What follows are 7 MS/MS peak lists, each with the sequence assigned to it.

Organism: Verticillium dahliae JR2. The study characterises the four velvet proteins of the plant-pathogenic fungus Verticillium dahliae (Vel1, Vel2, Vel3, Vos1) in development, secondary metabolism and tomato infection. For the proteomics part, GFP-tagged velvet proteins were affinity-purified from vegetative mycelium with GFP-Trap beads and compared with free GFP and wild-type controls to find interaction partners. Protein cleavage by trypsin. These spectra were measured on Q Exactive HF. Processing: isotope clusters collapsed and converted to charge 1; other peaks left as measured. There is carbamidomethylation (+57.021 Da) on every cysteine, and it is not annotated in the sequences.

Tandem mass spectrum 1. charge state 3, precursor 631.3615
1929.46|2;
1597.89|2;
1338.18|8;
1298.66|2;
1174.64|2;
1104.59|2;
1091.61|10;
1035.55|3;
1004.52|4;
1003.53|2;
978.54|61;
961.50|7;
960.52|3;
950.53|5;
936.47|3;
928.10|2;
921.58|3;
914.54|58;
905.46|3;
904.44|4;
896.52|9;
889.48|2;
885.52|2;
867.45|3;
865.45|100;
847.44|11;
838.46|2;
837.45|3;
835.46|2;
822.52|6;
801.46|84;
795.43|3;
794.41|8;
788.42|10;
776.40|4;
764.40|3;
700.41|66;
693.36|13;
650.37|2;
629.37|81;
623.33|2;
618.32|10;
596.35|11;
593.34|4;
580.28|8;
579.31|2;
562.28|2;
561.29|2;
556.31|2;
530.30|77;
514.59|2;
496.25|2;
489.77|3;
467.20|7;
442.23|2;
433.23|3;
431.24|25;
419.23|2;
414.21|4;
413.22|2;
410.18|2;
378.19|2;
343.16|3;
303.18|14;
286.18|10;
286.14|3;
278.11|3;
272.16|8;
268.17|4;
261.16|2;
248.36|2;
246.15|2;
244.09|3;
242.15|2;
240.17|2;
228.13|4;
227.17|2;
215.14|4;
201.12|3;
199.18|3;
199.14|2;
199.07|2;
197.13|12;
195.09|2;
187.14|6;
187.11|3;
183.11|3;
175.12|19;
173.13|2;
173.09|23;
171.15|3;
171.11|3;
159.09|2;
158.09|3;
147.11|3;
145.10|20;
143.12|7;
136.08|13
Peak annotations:
| m/z | ion |
|---|---|
| 175.12 | y1 |
| 246.15 | y2 |
| 303.18 | y3 |
| 431.24 | y4 |
| 530.30 | y5 |
| 629.37 | y6 |
| 700.41 | y7 |
| 801.46 | y8 |
| 914.54 | y9 |
| 650.37 | y13^2 |
| 173.09 | b2 |
| 286.18 | b3 |
| 593.34 | b6 |
| 794.41 | b8 |
| 865.45 | b9 |
| 433.23 | b9^2 |
| 978.54 | b10 |
| 489.77 | b10^2 |
| 1091.61 | b11 |
| 158.09 | y1-NH3 |
| 414.21 | y4-NH3 |
| 896.52 | y9-H2O |
| 268.17 | b3-H2O |
| 776.40 | b8-H2O |
| 847.44 | b9-H2O |
| 960.52 | b10-H2O |
| 145.10 | a2 |
| 143.12 | internal-IG-CO |
| 171.11 | internal-IG |
| 171.15 | internal-VV-CO |
| 187.14 | internal-LT-CO |
| 195.09 | internal-GH |
| 197.13 | internal-LT-H2O |
| 199.14 | internal-VV |
| 199.18 | internal-LI-CO |
| 215.14 | internal-LT |
| 227.17 | internal-LI |
| 228.13 | internal-VQ |
| 272.16 | internal-TAV |
| 410.18 | internal-HSNA |
Top candidate: TALIGHSNAILTAVVQGAR
Conf.: secure, 99%
Runners-up: none found
Modified residues: none; Formula: C82H142N26O25; Intensity explained: 78%; Backbone bonds with an ion: 14 of 18

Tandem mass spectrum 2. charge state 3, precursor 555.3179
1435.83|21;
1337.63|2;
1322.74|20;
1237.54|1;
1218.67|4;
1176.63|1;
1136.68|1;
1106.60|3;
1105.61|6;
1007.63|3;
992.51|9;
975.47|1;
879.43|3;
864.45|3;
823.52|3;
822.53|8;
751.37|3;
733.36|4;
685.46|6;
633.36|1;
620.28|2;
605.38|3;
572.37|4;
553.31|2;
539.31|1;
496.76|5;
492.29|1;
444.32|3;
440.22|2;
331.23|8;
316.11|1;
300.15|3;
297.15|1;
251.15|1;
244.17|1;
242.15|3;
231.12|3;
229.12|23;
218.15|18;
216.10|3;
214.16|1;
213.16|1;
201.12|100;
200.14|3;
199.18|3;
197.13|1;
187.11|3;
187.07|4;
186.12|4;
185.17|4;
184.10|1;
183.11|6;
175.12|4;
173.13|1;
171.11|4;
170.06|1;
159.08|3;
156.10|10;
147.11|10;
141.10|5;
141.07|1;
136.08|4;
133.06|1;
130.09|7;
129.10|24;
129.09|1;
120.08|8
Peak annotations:
| m/z | ion |
|---|---|
| 147.11 | y1 |
| 218.15 | y2 |
| 331.23 | y3 |
| 444.32 | y4 |
| 572.37 | y5 |
| 685.46 | y6 |
| 822.53 | y7 |
| 1007.63 | y9 |
| 1136.68 | y10 |
| 633.36 | y11^2 |
| 1322.74 | y12 |
| 1435.83 | y13 |
| 229.12 | b2 |
| 129.10 | y1-H2O |
| 130.09 | y1-NH3 |
| 200.14 | y2-H2O |
| 201.12 | a2 |
| 159.08 | internal-GE-CO |
| 171.11 | internal-LG |
| 186.12 | internal-GK |
| 187.07 | internal-GE |
| 214.16 | internal-IQ-CO |
| 242.15 | internal-IQ |
| 251.15 | internal-HI |
| 300.15 | internal-LGE |
| 316.11 | internal-GEE |
| 492.29 | internal-HIQI |
Top candidate: DILGEEGKHIQIIAK
Conf.: secure, 99%
Runners-up: none found
Modified residues: none; Formula: C74H126N20O23; Intensity explained: 70%; Backbone bonds with an ion: 12 of 14

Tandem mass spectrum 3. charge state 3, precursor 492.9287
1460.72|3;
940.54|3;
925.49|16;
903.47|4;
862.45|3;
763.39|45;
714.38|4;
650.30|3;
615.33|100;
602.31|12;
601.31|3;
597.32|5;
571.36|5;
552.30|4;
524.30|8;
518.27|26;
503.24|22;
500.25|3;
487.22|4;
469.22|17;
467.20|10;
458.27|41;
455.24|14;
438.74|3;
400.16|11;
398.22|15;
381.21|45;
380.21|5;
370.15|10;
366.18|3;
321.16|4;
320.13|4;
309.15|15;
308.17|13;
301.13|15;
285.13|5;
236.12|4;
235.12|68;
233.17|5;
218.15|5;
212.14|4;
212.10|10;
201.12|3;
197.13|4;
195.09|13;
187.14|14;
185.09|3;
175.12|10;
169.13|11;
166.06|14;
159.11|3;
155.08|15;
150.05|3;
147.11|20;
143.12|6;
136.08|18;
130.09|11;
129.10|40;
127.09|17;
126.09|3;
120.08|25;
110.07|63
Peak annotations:
| m/z | ion |
|---|---|
| 147.11 | y1 |
| 218.15 | y2 |
| 381.21 | y3 |
| 518.27 | y4 |
| 615.33 | y5 |
| 308.17 | y5^2 |
| 714.38 | y6 |
| 925.49 | y8 |
| 398.22 | b3 |
| 455.24 | b4 |
| 552.30 | b5 |
| 763.39 | b7 |
| 862.45 | b8 |
| 129.10 | y1-H2O |
| 130.09 | y1-NH3 |
| 201.12 | y2-NH3 |
| 380.21 | b3-H2O |
| 233.17 | a2 |
| 524.30 | a5 |
| 127.09 | internal-GP-CO |
| 155.08 | internal-GP |
| 169.13 | internal-VP-CO |
| 195.09 | internal-HG |
| 197.13 | internal-VP |
| 212.10 | internal-PN |
| 235.12 | internal-PH |
| 285.13 | internal-FH |
| 301.13 | internal-HY |
| 309.15 | internal-PPN |
| 366.18 | internal-GPPN |
| 469.22 | internal-PHYA |
| 110.07 | immonium H |
| 120.08 | immonium F |
| 136.08 | immonium Y |
Top candidate: LFHGPPNVPHYAK
Conf.: secure, 99%
Runners-up: none found
Modified residues: none; Formula: C71H101N19O16; Intensity explained: 76%; Backbone bonds with an ion: 9 of 12

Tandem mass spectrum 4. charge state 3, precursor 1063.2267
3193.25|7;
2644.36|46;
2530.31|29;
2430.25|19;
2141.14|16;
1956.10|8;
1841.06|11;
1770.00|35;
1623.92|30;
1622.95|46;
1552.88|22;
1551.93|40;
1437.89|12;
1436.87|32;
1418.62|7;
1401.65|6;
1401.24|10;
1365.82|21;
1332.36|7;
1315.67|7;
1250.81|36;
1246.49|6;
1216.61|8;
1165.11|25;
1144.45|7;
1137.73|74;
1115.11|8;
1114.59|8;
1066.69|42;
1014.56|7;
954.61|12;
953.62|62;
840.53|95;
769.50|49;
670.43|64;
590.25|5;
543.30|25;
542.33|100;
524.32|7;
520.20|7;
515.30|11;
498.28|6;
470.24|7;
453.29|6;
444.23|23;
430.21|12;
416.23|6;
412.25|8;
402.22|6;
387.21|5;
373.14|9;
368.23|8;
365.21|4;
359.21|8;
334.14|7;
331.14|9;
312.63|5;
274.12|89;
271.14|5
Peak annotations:
| m/z | ion |
|---|---|
| 542.33 | y5 |
| 670.43 | y6 |
| 769.50 | y7 |
| 840.53 | y8 |
| 953.62 | y9 |
| 1066.69 | y10 |
| 1137.73 | y11 |
| 1250.81 | y12 |
| 1365.82 | y13 |
| 1436.87 | y14 |
| 1551.93 | y15 |
| 1622.95 | y16 |
| 1770.00 | y17 |
| 1841.06 | y18 |
| 1956.10 | y19 |
| 2141.14 | y21 |
| 1114.59 | y22^2 |
| 1165.11 | y23^2 |
| 2430.25 | y24 |
| 1401.24 | y28^2 |
| 274.12 | b3 |
| 387.21 | b4 |
| 444.23 | b5 |
| 543.30 | b6 |
| 412.25 | y8-NH3^2 |
| 1401.65 | b15-NH3 |
| 359.21 | a4 |
| 515.30 | a6 |
| 271.14 | internal-GVN |
| 373.14 | internal-ADAD |
Top candidate: MAALGVNTTTSNADAFADADIALLAVKPQVAK
Conf.: secure, 99%
Runners-up: none found
Modified residues: none; Formula: C139H231N37O46S; Intensity explained: 76%; Backbone bonds with an ion: 23 of 31

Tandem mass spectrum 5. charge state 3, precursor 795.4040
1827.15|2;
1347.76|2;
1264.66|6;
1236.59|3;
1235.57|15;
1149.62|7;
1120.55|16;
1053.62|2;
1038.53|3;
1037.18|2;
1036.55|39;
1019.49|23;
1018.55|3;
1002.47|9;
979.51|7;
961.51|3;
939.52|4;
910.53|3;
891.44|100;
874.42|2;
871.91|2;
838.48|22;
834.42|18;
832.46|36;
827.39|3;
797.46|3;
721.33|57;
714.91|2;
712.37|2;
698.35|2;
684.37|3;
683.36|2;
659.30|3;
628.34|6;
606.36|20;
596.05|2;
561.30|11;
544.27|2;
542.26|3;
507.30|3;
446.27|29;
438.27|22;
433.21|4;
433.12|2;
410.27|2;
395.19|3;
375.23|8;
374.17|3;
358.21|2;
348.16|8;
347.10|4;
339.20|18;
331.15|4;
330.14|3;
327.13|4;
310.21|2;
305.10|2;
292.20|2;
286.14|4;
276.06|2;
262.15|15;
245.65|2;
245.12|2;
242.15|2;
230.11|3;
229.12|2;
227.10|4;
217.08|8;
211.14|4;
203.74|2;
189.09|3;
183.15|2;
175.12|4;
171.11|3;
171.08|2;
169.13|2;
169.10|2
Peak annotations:
| m/z | ion |
|---|---|
| 175.12 | y1 |
| 262.15 | y2 |
| 375.23 | y3 |
| 446.27 | y4 |
| 561.30 | y5 |
| 721.33 | y6 |
| 834.42 | y7 |
| 891.44 | y8 |
| 1019.49 | y9 |
| 1120.55 | y10 |
| 1235.57 | y11 |
| 310.21 | b3 |
| 438.27 | b4 |
| 606.36 | b6 |
| 832.46 | b8 |
| 979.51 | b9 |
| 1036.55 | b10 |
| 1149.62 | b11 |
| 1264.66 | b12 |
| 245.12 | y2-NH3 |
| 358.21 | y3-NH3 |
| 544.27 | y5-NH3 |
| 874.42 | y8-NH3 |
| 1002.47 | y9-NH3 |
| 292.20 | b3-H2O |
| 961.51 | b9-H2O |
| 1018.55 | b10-H2O |
| 169.13 | a2 |
| 169.10 | internal-PA |
| 171.11 | internal-GL |
| 183.15 | internal-PL-CO |
| 189.09 | internal-DT-CO |
| 211.14 | internal-PL |
| 217.08 | internal-DT |
| 227.10 | internal-PE |
| 229.12 | internal-LD |
| 230.11 | internal-TQ |
| 242.15 | internal-LQ |
| 276.06 | internal-CD |
| 286.14 | internal-GLD |
| 339.20 | internal-PLQ |
| 347.10 | internal-CDA |
| 374.17 | internal-PEF |
| 395.19 | internal-PAPE |
| 433.21 | internal-FGLD |
| 507.30 | internal-PLQPA |
| 542.26 | internal-PAPEF |
| 659.30 | internal-PEFGLD |
Top candidate: VPLQPAPEFGLDTQGICDALSR
Conf.: secure, 99%
Runners-up: none found
Modified residues: only the fixed ones; Formula: C104H166N28O34S; Intensity explained: 84%; Backbone bonds with an ion: 17 of 21

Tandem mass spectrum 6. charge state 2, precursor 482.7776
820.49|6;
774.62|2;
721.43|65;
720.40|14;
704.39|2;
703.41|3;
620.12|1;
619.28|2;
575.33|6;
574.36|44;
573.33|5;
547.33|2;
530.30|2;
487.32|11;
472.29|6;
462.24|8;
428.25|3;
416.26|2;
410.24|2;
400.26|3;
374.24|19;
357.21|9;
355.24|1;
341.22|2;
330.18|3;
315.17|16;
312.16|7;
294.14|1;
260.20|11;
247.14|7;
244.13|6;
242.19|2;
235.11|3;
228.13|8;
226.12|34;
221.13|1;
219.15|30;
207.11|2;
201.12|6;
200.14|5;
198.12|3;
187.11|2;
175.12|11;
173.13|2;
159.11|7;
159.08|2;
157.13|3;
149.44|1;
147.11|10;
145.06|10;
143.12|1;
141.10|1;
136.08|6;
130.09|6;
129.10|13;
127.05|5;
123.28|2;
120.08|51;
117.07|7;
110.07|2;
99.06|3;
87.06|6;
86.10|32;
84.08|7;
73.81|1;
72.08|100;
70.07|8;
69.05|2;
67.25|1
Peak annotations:
| m/z | ion |
|---|---|
| 147.11 | y1 |
| 260.20 | y2 |
| 374.24 | y3 |
| 487.32 | y4 |
| 574.36 | y5 |
| 721.43 | y6 |
| 820.49 | y7 |
| 145.06 | b2 |
| 244.13 | b3 |
| 129.10 | y1-H2O |
| 130.09 | y1-NH3 |
| 242.19 | y2-H2O |
| 357.21 | y3-NH3 |
| 127.05 | b2-H2O |
| 226.12 | b3-H2O |
| 117.07 | a2 |
| 159.11 | internal-SV-CO |
| 173.13 | internal-SL-CO |
| 187.11 | internal-SV |
| 200.14 | internal-LN-CO |
| 201.12 | internal-SL |
| 207.11 | internal-FS-CO |
| 219.15 | internal-VF-CO |
| 228.13 | internal-LN |
| 235.11 | internal-FS |
| 247.14 | internal-VF |
| 315.17 | internal-SLN |
| 341.22 | internal-LNL |
| 428.25 | internal-SLNL |
| 462.24 | internal-FSLN |
| 72.08 | immonium V |
| 84.08 | immonium K-NH3 |
| 86.10 | immonium L/I |
| 87.06 | immonium N |
| 120.08 | immonium F |
Top candidate: GSVFSLNLK
Conf.: secure, 99%
Runners-up: none found
Modified residues: none; Formula: C44H73N11O13; Intensity explained: 83%; Backbone bonds with an ion: 7 of 8

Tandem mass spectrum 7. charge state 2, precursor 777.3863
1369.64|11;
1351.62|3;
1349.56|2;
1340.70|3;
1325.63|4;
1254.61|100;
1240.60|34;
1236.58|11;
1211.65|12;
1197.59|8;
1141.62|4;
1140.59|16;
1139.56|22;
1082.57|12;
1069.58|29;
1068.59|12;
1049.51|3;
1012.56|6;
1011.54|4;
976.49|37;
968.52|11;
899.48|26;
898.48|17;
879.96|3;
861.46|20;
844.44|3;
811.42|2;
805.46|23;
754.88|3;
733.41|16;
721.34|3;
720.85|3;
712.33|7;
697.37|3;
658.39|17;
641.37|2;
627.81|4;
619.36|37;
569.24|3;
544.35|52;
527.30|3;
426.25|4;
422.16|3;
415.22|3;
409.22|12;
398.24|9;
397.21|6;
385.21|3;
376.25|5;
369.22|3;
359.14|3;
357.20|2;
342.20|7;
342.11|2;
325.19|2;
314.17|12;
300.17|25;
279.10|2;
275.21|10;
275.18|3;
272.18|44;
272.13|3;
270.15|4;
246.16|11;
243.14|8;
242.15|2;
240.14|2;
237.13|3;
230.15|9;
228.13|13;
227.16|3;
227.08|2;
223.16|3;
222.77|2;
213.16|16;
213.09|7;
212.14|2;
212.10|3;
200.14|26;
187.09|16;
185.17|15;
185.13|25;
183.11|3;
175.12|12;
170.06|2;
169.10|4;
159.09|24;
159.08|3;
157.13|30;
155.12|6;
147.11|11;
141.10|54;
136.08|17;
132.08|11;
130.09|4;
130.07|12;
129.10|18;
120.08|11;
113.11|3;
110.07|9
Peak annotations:
| m/z | ion |
|---|---|
| 147.11 | y1 |
| 275.21 | y2 |
| 376.25 | y3 |
| 544.35 | y5 |
| 658.39 | y6 |
| 805.46 | y7 |
| 968.52 | y8 |
| 1082.57 | y9 |
| 1197.59 | y10 |
| 1254.61 | y11 |
| 627.81 | y11^2 |
| 720.85 | y12^2 |
| 300.17 | b2 |
| 357.20 | b3 |
| 129.10 | y1-H2O |
| 130.09 | y1-NH3 |
| 641.37 | y6-NH3 |
| 712.33 | y12-NH3^2 |
| 569.24 | b5-NH3 |
| 272.18 | a2 |
| 270.15 | internal-PAT |
| 359.14 | internal-WGD |
| 398.24 | internal-PATK |
| 120.08 | immonium F |
| 136.08 | immonium Y |
| 159.09 | immonium W |
Top candidate: LWGDNYFNPATKK
Conf.: probable, 90%
Runners-up: none found
Modified residues: none; Formula: C73H104N18O20; Intensity explained: 37%; Backbone bonds with an ion: 11 of 12